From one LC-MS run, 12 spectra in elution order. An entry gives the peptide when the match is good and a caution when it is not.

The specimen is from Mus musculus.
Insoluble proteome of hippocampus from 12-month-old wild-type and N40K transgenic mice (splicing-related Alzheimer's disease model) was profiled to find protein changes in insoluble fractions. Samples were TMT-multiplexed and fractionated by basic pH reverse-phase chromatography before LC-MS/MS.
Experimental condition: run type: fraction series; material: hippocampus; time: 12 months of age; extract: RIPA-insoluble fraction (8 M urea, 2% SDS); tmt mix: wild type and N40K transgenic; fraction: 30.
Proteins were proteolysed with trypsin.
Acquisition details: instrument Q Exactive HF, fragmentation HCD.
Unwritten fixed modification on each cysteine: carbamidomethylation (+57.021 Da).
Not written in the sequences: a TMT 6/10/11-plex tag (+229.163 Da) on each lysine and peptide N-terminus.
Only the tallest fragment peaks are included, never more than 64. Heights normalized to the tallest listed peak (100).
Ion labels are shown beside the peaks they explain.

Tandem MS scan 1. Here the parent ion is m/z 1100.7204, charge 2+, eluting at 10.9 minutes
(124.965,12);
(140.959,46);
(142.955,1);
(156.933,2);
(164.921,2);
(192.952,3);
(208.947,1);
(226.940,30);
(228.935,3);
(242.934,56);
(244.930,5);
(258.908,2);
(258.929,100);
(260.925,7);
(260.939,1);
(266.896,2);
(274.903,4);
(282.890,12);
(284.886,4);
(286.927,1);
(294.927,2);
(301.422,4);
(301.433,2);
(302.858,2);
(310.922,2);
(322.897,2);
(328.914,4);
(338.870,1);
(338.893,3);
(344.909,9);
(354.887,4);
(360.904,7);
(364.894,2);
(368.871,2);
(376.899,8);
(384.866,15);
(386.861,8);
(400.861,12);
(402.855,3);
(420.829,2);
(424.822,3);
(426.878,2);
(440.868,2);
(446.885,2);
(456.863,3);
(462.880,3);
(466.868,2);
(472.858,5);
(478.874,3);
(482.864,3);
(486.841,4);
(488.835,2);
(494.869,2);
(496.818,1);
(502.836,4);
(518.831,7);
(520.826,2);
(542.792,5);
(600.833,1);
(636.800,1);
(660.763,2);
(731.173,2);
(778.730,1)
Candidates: unidentified

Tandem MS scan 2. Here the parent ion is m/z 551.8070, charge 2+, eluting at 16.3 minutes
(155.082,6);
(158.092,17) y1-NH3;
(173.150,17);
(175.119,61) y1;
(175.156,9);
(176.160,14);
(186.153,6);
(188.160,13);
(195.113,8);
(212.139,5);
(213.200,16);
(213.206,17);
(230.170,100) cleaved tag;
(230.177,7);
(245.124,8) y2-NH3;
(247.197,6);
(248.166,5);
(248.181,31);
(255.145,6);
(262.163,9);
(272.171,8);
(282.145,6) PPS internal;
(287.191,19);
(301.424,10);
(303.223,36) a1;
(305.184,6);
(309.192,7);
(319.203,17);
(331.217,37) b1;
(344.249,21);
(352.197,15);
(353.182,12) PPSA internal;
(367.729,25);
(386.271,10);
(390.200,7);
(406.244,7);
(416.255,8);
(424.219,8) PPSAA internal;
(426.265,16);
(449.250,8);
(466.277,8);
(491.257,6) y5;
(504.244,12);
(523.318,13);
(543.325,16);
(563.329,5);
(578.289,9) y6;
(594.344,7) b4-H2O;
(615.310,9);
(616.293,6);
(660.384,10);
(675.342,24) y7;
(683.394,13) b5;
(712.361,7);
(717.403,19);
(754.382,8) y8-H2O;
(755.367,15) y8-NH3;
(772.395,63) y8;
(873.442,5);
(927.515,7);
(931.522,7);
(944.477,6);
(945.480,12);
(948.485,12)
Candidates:
#1 TPPSAASSR, almost certain
Mods: only the fixed ones | Error: +1.2 ppm | Protein's organism: Mus musculus | Stretches of unproven order: A6-S8

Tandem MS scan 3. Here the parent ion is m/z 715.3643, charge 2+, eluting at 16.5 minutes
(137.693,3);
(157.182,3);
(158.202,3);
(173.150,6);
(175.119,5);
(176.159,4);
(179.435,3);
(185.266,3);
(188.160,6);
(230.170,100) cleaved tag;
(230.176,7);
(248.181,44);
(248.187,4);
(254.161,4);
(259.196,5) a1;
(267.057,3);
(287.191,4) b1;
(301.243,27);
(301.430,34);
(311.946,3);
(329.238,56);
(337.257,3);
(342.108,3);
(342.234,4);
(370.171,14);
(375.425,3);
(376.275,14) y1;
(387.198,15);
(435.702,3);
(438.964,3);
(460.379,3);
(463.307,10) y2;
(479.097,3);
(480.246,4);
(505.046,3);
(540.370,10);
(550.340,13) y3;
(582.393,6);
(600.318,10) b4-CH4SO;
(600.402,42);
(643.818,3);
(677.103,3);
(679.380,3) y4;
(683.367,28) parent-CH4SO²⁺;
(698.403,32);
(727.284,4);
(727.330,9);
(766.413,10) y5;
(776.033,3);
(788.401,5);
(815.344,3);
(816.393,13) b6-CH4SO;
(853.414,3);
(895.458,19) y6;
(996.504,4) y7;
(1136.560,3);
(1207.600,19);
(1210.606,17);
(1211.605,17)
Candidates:
#1 GM[Oxidation]TESESSK, highly likely
Mods: oxidation on M2 | Error: -2.2 ppm | Protein's organism: Mus musculus | Stretches of unproven order: none

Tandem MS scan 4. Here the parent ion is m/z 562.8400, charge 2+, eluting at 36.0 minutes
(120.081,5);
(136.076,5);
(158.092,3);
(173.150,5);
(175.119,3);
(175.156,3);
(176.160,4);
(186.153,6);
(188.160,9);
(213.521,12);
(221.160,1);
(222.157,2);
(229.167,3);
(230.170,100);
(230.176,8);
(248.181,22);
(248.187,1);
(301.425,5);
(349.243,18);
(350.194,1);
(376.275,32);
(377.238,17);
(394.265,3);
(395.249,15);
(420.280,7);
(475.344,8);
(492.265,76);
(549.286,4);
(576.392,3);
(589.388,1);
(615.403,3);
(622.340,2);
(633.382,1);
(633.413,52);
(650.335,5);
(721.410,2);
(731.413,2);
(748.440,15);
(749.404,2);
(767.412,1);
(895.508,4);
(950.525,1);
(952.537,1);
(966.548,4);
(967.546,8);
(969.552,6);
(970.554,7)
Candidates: none found

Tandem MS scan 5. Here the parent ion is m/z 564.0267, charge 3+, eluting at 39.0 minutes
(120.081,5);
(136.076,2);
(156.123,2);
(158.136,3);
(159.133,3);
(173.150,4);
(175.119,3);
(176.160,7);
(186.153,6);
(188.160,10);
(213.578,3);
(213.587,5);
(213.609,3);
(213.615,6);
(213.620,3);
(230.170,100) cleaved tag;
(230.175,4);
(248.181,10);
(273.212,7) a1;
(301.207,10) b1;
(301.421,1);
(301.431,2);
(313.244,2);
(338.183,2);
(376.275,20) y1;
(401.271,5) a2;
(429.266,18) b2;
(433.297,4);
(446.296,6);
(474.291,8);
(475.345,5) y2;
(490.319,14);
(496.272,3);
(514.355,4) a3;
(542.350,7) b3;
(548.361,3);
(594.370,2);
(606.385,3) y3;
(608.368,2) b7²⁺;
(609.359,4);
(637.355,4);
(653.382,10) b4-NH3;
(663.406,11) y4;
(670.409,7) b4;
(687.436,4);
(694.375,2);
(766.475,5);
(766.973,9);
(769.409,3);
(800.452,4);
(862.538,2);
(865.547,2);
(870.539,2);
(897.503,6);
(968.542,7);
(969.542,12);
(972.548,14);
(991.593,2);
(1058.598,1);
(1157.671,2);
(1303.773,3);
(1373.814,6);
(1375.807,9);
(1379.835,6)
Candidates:
#1 AQLQKGMVK, almost certain
Mods: only the fixed ones | Error: +0.2 ppm | Stretches of unproven order: none

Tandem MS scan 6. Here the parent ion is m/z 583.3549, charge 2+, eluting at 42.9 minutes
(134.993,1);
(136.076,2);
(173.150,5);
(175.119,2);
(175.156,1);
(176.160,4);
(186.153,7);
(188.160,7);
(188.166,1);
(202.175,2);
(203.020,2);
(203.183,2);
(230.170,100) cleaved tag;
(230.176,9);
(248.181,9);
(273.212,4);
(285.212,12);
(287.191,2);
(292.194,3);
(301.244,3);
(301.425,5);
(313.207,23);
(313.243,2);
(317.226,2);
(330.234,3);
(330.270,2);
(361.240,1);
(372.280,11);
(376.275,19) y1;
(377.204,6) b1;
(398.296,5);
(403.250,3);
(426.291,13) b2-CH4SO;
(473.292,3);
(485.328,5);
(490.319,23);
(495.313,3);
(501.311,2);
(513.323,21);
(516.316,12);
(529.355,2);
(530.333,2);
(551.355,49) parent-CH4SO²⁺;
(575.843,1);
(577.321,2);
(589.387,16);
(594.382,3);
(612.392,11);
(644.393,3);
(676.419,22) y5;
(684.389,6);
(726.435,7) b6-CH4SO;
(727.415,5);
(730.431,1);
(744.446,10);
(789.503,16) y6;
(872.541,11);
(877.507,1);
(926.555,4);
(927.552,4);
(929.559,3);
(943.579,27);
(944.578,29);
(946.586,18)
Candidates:
#1 M[Oxidation]LGGSVK, less likely

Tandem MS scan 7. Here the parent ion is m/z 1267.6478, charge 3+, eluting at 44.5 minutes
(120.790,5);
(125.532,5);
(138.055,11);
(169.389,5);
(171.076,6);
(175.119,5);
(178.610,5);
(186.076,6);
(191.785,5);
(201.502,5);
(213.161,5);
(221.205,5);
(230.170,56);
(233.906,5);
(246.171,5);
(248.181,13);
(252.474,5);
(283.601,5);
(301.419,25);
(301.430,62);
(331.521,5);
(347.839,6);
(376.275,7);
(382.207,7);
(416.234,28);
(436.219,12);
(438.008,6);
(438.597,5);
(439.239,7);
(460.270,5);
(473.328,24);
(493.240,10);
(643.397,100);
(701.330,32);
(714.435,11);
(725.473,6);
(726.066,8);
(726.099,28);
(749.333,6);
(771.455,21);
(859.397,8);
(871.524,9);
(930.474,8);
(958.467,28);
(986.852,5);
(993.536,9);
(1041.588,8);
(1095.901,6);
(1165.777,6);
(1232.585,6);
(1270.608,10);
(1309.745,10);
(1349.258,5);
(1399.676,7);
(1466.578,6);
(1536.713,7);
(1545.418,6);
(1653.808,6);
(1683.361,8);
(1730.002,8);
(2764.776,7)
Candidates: unknown

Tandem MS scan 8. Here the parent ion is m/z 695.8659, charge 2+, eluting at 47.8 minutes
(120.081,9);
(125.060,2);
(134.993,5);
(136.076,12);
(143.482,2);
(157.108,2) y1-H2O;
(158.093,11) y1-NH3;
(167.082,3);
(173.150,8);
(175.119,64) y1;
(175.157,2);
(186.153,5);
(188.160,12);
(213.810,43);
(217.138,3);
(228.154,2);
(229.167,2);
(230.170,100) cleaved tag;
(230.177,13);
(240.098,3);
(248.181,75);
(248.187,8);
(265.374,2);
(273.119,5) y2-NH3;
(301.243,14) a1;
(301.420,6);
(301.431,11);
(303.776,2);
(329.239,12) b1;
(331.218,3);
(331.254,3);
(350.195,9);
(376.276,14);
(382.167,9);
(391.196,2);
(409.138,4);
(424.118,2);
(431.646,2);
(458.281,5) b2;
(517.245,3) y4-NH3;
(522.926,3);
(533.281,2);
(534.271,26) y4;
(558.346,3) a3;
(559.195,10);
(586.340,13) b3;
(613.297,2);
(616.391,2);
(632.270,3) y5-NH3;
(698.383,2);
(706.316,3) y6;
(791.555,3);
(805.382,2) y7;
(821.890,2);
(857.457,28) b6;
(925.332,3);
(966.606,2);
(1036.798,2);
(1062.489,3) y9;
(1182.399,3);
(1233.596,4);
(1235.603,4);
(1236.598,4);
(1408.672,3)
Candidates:
#1 VEQVGDMIDR, almost certain
Mods: only the fixed ones | Error: +3.4 ppm | Stretches of unproven order: G5-D6, M7-D9

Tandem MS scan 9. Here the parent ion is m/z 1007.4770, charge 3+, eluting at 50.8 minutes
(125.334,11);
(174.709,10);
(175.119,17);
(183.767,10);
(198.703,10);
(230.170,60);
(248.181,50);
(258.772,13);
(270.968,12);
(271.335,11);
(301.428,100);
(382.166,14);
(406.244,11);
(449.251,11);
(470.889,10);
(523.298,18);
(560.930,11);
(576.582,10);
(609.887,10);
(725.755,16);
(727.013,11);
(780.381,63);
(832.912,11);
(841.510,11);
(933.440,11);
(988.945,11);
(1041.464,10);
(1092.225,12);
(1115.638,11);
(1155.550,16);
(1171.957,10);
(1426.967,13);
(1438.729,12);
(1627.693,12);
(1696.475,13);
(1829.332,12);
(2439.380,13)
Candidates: no peptide assigned

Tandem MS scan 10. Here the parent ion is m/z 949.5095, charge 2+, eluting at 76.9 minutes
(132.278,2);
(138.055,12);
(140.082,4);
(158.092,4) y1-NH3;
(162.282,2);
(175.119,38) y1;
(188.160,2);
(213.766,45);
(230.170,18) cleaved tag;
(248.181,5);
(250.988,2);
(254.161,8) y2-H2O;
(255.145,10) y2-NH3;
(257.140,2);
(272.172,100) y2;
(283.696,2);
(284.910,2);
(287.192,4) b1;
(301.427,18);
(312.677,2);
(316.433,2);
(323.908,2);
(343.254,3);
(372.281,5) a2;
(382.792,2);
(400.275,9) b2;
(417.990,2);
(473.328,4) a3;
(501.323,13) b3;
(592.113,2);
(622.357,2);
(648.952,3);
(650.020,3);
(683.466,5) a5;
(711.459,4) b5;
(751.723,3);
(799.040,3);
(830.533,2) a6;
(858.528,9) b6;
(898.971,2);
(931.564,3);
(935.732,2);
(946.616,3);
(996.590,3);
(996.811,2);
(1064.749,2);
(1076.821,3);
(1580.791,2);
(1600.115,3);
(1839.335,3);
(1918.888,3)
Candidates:
#1 GLTPLFHTAMVGGDPR, highly likely
Mods: only the fixed ones | Error: -2.0 ppm | Protein's organism: Mus musculus | Stretches of unproven order: P4-L5, H7-D14

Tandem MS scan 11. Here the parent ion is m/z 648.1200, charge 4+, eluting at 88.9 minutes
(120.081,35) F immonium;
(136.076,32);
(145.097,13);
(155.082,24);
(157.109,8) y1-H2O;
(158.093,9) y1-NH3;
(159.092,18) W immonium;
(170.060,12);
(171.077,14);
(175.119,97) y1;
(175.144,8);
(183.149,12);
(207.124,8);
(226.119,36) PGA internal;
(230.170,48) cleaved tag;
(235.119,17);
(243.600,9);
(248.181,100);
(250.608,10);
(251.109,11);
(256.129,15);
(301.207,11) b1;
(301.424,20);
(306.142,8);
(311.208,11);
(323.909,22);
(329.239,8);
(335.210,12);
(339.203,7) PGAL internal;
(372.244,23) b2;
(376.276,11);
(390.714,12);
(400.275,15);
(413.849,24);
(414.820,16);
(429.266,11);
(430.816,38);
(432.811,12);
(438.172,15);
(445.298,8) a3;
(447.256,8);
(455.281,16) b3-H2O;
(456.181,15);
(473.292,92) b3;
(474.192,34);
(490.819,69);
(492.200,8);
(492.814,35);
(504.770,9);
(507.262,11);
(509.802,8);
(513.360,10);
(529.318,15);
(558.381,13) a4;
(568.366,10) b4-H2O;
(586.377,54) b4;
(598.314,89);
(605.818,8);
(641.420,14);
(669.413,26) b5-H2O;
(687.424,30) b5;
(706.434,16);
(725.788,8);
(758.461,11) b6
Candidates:
#1 AATITATSPGALWGLDRVTFRR, highly likely
Mods: only the fixed ones | Error: +4.6 ppm | Protein's organism: Mus musculus | Stretches of unproven order: T7-R21

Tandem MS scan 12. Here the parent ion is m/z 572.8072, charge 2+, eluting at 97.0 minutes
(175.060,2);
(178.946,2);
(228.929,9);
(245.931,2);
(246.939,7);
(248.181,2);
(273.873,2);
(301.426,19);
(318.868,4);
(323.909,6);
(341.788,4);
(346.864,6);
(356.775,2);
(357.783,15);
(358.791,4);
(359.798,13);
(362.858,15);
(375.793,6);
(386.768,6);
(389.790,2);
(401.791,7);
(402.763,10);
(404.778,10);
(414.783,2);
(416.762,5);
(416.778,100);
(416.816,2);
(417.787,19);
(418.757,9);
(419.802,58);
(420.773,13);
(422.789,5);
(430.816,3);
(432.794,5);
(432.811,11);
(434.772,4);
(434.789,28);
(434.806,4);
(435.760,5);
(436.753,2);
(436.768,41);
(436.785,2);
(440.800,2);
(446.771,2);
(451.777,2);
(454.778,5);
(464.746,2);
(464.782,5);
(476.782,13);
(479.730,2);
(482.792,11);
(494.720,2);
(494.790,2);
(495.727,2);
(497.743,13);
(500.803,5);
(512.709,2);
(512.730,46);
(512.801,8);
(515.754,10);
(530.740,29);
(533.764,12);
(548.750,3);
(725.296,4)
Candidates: no peptide assigned